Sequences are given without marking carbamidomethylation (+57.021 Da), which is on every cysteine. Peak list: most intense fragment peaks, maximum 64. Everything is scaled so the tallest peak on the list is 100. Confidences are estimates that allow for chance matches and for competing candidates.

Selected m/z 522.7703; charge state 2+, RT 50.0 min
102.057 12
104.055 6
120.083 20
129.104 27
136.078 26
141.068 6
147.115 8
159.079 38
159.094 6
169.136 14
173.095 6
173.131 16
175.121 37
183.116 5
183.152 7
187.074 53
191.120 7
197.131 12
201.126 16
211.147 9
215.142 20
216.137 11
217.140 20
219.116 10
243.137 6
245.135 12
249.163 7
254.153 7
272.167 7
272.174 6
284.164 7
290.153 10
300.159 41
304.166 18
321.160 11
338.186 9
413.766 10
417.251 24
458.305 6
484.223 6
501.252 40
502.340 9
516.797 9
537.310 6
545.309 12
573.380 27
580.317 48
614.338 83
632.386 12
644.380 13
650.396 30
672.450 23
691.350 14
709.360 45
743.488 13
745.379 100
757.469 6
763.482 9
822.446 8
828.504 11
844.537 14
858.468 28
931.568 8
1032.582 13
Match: DALMLYYR
ID confidence: 0.99
Theoretical neutral mass: 1043.5110 Da; Precursor mass error: +14.4 ppm; Bond coverage: 6 of 7; Observed mass: 1043.526 Da; Residues whose order the peaks leave open: D1-A2
Peak annotations:
104.055: imm. M
136.078: imm. Y
159.079: a2
175.121: y1
187.074: b2
217.140: internal-LM-CO
245.135: internal-LM
272.167: a3
300.159: b3
321.160: y2-NH3
338.186: y2
484.223: y3-NH3
501.252: y3
614.338: y4
745.379: y5
858.468: y6

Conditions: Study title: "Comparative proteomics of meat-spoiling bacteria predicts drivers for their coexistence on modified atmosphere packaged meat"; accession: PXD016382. The digest was prepared with trypsin. Fragment spectra were generated by HCD and measured on Q Exactive HF-X.